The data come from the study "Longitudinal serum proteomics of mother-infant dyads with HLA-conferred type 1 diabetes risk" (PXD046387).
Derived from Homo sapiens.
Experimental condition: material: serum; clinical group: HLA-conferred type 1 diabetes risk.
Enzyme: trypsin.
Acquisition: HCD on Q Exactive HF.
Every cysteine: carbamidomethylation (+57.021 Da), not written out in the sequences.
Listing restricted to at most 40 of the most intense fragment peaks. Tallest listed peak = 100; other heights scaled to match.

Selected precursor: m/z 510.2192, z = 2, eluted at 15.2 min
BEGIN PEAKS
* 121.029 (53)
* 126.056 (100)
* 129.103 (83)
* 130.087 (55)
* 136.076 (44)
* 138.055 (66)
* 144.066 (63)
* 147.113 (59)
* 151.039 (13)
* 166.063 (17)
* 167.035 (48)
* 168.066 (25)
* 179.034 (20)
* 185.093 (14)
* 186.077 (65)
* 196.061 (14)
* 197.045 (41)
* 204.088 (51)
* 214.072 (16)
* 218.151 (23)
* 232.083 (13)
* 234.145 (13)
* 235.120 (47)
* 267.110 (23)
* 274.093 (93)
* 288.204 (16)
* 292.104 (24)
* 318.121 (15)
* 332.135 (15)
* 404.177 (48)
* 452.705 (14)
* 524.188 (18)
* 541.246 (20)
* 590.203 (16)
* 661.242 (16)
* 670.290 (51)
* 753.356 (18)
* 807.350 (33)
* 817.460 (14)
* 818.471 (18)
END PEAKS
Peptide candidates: {"DPHECYAK": "high"}
PTMs: only the fixed ones
Share of listed intensity explained: 34%
Bonds covered: 6 of 7
Protein: Albumin (ALB, P02768)
Position in protein: 389-396
Taxon: Homo sapiens
Precursor neutral mass: 1018.424 Da
Fragment ions:
ion	m/z
y1-H2O+	129.103
y1+	147.113
y1-NH3+	130.087
y5+	670.290
y6++	404.177
Y immonium	136.076
y6+	807.350
y2+	218.151
y4+	541.246
int HECY	590.203
b3-H2O+	332.135
a2+	185.093
y7++	452.705